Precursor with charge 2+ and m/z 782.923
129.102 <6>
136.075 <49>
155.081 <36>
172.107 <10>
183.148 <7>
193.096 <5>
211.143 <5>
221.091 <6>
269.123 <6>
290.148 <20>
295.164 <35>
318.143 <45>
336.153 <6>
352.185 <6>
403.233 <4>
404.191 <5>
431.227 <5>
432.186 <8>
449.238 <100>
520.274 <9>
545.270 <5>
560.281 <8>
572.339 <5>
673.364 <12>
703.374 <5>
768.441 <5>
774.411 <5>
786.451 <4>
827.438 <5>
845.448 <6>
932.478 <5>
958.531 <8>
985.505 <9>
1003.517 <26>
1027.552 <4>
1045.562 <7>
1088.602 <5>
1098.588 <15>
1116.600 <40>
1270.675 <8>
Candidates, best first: {"IPGNYKLTASAPGYL": "99%"}
Modifications: none | Matched intensity: 80% | Source protein: Carboxypeptidase E (CPE, P16870) | Taxon: Homo sapiens
Peak assignments: 295.164 = y2 | 352.185 = y3 | 449.238 = y4 | 520.274 = y5 | 211.143 = b2 | 545.270 = b5 | 673.364 = b6 | 786.451 = b7 | 958.531 = b9 | 1045.562 = b10 | 1116.600 = b11 | 1270.675 = b13 | 431.227 = y4-H2O | 768.441 = b7-H2O | 1027.552 = b10-H2O | 1098.588 = b11-H2O | 183.148 = a2 | 1088.602 = a11 | 774.411 = p-NH3++ | 155.081 = internal PG | 193.096 = internal GY-CO | 221.091 = internal GY | 269.123 = internal PGN | 318.143 = internal PGY | 432.186 = internal PGNY | 560.281 = internal PGNYK | 136.075 = immonium Y

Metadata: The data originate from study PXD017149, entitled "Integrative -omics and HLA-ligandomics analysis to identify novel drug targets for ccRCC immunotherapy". Species: Homo sapiens. Digestion protocol: none (no protease). Mass spectrometer LTQ Orbitrap, fragmentation HCD.